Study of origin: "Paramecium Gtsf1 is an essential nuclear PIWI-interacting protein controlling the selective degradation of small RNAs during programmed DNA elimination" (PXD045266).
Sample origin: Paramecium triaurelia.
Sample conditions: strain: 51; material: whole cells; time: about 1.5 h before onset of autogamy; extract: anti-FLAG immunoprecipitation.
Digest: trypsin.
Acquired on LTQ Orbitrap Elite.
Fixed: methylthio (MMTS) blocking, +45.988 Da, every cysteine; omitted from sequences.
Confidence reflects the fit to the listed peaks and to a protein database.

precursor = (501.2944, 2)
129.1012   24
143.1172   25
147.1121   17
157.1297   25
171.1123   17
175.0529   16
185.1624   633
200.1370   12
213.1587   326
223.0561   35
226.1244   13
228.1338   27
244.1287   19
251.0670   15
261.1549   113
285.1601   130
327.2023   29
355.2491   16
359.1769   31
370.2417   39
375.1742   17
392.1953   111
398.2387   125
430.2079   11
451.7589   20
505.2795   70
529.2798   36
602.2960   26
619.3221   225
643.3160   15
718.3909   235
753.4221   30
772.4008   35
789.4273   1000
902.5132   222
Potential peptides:
#1 VLAVNLMNK - very high
Modifications: none | Molecular formula: C44H80N12O12S | Theoretical neutral mass: 1000.5739 Da | Error: +0.3 ppm | Intensity explained: 89% | Precursor neutral mass: 1000.574 Da | Order taken from the database: none
Peak annotations: 147.1121 [y1]; 261.1549 [y2]; 392.1953 [y3]; 505.2795 [y4]; 619.3221 [y5]; 718.3909 [y6]; 789.4273 [y7]; 902.5132 [y8]; 451.7589 [y8^2]; 213.1587 [b2]; 129.1012 [y1-H2O]; 244.1287 [y2-NH3]; 602.2960 [y5-NH3]; 772.4008 [y7-NH3]; 185.1624 [a2]; 143.1172 [internal-AV-CO]; 171.1123 [internal-AV]; 200.1370 [internal-NL-CO]; 228.1338 [internal-NL]; 327.2023 [internal-VNL]; 359.1769 [internal-NLM]; 398.2387 [internal-LAVN]